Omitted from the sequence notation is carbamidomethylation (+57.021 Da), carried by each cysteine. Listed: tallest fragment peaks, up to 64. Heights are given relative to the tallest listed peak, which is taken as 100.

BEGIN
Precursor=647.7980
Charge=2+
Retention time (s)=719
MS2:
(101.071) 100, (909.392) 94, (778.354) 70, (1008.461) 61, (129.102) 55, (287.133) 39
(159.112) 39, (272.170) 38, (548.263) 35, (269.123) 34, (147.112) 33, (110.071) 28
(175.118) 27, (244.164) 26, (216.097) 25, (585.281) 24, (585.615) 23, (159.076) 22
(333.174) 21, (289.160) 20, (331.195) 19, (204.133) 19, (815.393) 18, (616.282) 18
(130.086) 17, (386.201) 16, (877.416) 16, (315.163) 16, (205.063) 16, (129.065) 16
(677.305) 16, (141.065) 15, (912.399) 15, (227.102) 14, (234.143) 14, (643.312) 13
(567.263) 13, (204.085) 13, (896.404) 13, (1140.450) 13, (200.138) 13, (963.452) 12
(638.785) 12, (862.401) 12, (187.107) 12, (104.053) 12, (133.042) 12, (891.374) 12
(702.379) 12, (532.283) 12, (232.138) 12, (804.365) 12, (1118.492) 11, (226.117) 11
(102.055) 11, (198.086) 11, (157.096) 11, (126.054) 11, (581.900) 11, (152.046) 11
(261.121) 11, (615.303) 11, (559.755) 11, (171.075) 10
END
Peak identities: 147.112 (y1+ +K) | 204.133 (y2+ +G) | 333.174 (y3+ +E) | 548.263 (y5+ +SQ) | 677.305 (y6+ +E) | 778.354 (y7+ +T) | 909.392 (y8+ +M) | 1008.461 (y9+ +V) | 159.076 (b2+ +AS) | 287.133 (b3+ +Q) | 386.201 (b4+ +V) | 129.102 (y1-H2O+) | 130.086 (y1-NH3+) | 187.107 (y2-NH3+) | 315.163 (y3-H2O+) | 891.374 (y8-H2O+) | 559.755 (y10-H2O++) | 141.065 (b2-H2O+) | 269.123 (b3-H2O+) | 638.785 (precursor-H2O++) | 198.086 (int. SQ-H2O) | 216.097 (int. SQ) | 101.071 (Imm-Q) | 102.055 (Imm-E) | 104.053 (Imm-M)
Proposed sequence: ASQVMTESQEGK, confident
Error: -4.3 ppm | Explained intensity: 55% | Observed mass: 1293.581 Da

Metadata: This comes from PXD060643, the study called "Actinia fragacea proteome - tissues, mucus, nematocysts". Species of origin: Actinia fragacea. Conditions of this sample: extract: SDT buffer protein extract, trypsin digest. The protease here was trypsin. The instrument was Q Exactive HF.